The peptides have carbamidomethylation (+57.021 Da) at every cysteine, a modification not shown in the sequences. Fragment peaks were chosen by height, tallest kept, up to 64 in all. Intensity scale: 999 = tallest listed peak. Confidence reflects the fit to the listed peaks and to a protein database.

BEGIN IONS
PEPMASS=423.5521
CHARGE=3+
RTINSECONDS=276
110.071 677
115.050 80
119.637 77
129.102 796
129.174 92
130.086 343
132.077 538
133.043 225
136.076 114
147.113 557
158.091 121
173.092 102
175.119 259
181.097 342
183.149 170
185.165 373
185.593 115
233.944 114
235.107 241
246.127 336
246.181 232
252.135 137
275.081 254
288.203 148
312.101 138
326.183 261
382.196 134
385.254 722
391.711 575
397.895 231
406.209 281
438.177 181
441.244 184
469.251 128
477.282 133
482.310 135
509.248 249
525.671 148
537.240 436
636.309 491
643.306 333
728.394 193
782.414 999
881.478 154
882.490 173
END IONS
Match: NCLVGENHVVK
Chance of being right: 0.99
Modified residues: only the fixed ones | Molecular formula: C53H89N17O17S | Share of listed intensity explained: 40% | Cleavages seen: 6 of 10 | Precursor neutral mass: 1267.634 Da
Fragment annotation: 147.113 [y1]; 246.181 [y2]; 482.310 [y4]; 782.414 [y7]; 391.711 [y7++]; 881.478 [y8]; 441.244 [y8++]; 275.081 [b2]; 129.102 [y1-H2O]; 130.086 [y1-NH3]; 110.071 [imm H]; 133.043 [imm C(cam)]

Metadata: The digest was prepared with trypsin. Mass spectrometer: Orbitrap Fusion Lumos.